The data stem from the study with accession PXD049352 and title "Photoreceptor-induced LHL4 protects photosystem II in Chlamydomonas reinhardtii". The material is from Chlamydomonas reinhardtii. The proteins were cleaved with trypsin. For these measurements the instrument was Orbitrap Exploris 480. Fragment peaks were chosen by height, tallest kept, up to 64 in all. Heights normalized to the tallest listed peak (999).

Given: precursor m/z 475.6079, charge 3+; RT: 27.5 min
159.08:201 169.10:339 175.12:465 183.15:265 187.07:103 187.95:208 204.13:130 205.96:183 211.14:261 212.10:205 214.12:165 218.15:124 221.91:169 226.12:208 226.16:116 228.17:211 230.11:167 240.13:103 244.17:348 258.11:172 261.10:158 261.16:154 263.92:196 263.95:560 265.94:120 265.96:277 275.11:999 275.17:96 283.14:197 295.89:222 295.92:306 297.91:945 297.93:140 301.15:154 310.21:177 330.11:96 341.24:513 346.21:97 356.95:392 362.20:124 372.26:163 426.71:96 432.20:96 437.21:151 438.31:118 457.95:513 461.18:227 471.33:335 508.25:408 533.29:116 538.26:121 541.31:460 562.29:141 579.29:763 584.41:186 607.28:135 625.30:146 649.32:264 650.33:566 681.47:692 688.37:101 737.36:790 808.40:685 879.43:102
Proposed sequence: APATAGSSTPIVKPK [99%]
Modifications: none
Calculated mass: 1423.8035 Da
Matched intensity: 18%
Cleavages seen: 7 of 14
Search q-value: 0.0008
From protein: Inner membrane ALBINO3-like protein 2, chloroplastic (ALB3.2, Q8LKI3)
Residues: 322-336
Taxon: Chlamydomonas reinhardtii
Neutral mass: 1423.802 Da
Residues whose order the peaks leave open: A1-P2, T4-T9, P14-K15
Labelled peaks: 244.17 is y2+, 372.26 is y3+, 471.33 is y4+, 584.41 is y5+, 681.47 is y6+, 341.24 is y6++, 169.10 is b2+, 240.13 is b3+, 226.16 is y2-H2O+, 538.26 is b7-H2O+, 625.30 is b8-H2O+
Probable second peptide in the scan: AAASAAAFDR [z=2] - 175.12 is y1+, 214.12 is b3+, 301.15 is b4+, 437.21 is y3+, 508.25 is y4+, 579.29 is y5+, 650.33 is y6+, 737.36 is y7+, 808.40 is y8+, 879.43 is y9+